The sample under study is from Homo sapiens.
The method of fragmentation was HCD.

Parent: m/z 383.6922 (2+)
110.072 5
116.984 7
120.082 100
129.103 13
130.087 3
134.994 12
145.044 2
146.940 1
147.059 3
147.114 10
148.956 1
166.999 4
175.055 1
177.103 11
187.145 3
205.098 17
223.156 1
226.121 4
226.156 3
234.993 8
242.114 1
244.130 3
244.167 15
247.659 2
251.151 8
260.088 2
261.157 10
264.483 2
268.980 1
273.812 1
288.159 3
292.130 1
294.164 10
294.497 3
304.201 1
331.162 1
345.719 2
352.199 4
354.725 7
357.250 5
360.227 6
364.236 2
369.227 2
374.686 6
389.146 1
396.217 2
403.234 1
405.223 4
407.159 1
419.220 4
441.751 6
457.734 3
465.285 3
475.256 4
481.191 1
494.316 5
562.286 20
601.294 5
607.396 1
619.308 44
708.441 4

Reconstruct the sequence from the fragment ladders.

Taking the precursor at m/z 383.6922 with its charge of 2+, we get a neutral mass of 765.370 Da.

For the y series, read from the C-terminus and start from water plus a proton (19.018):
y1 147.114: +128.096 = K
y2 261.157: +114.043 = N
y3 360.227: +99.070 = V
y4 475.256: +115.029 = D
y5 562.286: +87.030 = S
y6 619.308: +57.022 = G
From the last y ion to the intact peptide (MH+): 147.07 = F

From a start of one proton (1.007), the b ions read from the N-terminal end:
b2 205.098: +204.091 = perhaps F + G (order unknown)
b3 292.130: +87.032 = S
b4 407.159: +115.029 = D
Difference between MH+ less water and the last b ion: 341.21 = residues not identified by this step

FGSDVNK, calculated mass 765.366 Da, is the peptide that was matched.

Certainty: 0.99
Annotation: {"y1+": 147.114, "y2+": 261.157, "y3+": 360.227, "y4+": 475.256, "y5+": 562.286, "y6+": 619.308, "b2+": 205.098, "b3+": 292.130, "b4+": 407.159, "y1-H2O+": 129.103, "y1-NH3+": 130.087, "y2-NH3+": 244.130, "y6-H2O+": 601.294, "b4-H2O+": 389.146, "a2+": 177.103, "precursor-H2O++": 374.686, "internal-GSD": 260.088, "F immonium": 120.082}